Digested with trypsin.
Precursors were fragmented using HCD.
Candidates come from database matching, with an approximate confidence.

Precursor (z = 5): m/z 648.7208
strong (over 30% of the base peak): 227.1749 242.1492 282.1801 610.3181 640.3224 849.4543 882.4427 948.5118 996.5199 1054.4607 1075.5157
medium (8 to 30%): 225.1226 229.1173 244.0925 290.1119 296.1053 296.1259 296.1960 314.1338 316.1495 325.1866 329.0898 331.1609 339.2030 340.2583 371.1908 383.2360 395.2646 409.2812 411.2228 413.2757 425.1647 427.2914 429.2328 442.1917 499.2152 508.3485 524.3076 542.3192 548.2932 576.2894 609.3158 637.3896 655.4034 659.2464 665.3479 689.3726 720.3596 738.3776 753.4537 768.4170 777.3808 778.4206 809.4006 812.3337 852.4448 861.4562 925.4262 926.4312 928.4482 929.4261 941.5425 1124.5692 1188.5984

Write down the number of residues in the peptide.
Residues: 27.

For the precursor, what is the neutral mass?
3238.568 Da [(m/z − 1.00728) × 5].

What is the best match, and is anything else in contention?
ILLSVEPTDQGC[+57.0215]YPLNNHLFC[+57.0215]KPC[+57.0215]HVK (very high, 99%)

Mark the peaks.
227.1749 -> b2, 640.3224 -> y5, 882.4427 -> y14(2+), 1075.5157 -> y8, 314.1338 -> PTD internal, 429.2328 -> LSVE internal, 576.2894 -> PLNNH internal, 689.3726 -> PLNNHL internal, 442.1917 -> PTDQ internal, 928.4482 -> y7, 316.1495 -> SVE internal, 1188.5984 -> y9, 655.4034 -> b6, 508.3485 -> b5-18, 409.2812 -> b4-18, 383.2360 -> y3, 296.1259 -> PTD-18 internal, 768.4170 -> y6, 637.3896 -> b6-18, 427.2914 -> b4, 777.3808 -> y12(2+), 340.2583 -> b3, 413.2757 -> LLSV internal, 659.2464 -> PTDQGC[+57.0215] internal, 720.3596 -> y11(2+), 499.2152 -> PTDQG internal, 325.1866 -> PLN internal